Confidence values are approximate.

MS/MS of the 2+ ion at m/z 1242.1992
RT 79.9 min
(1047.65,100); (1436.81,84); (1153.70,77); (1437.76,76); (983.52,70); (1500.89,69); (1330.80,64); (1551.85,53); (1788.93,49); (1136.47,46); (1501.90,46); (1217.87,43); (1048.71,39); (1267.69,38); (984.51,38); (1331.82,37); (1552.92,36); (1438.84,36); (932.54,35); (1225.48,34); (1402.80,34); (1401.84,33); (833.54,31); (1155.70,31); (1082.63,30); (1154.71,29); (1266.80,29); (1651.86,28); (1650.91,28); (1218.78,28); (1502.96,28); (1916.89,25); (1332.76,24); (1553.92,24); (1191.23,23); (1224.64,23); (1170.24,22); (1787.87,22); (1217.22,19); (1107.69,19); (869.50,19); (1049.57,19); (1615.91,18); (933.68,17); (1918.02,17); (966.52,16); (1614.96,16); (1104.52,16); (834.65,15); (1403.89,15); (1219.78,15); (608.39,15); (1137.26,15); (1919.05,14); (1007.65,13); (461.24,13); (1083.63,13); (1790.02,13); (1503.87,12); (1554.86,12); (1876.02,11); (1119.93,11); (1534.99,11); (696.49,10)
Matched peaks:
mz,ion
461.24,y4
608.39,y5
696.49,b7
833.54,b8
834.65,b8 13C
869.50,y8
932.54,b9
933.68,b9 13C
966.52,y9-NH3
983.52,y9
984.51,y9 13C
1047.65,b10
1048.71,b10 13C
1082.63,y10
1083.63,y10 13C
1104.52,b11
1107.69,y21++
1136.47,y22++
1153.70,y11
1154.71,y11 13C
1266.80,y12
1330.80,b13
1331.82,b13 13C
1401.84,b14
1402.80,b14 13C
1436.81,y14
1437.76,y14 13C
1500.89,b15
1501.90,b15 13C
1551.85,y15
1552.92,y15 13C
1614.96,b16
1615.91,b16 13C
1650.91,y16
1651.86,y16 13C
1787.87,y17
1876.02,b19
1916.89,y18
1918.02,y18 13C
Best match: IVGIAIEHVDGLLAVNGGFFSNLK
Estimated confidence: 90%
Could also be: -
Modifications: none
Precursor error: +10.2 ppm
Share of listed intensity explained: 71%
Cleavages seen: 15 of 23
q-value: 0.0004
Observed mass: 2482.384 Da
Order taken from the database: I1-V2, I4-I6, G17-F19, S21-K24

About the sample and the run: The study's record names Streptococcus agalactiae FSL S3-026 and Streptococcus dysgalactiae subsp. equisimilis SK1249. The study examines how the multidomain architecture of the Streptococcus dysgalactiae phage endolysin PlySK1249 (amidase, LysM binding and CHAP endopeptidase domains) contributes to lysis and how host cell wall proteases cleave it. LC-MS/MS was used for three purposes: peptidoglycan digests from the full enzyme and truncated constructs, gel bands of proteolysed endolysin, and size-exclusion fractions of a cell wall protein extract, to identify the proteases. The digesting enzyme was trypsin. Expect fragment mass errors of up to 0.5 m/z.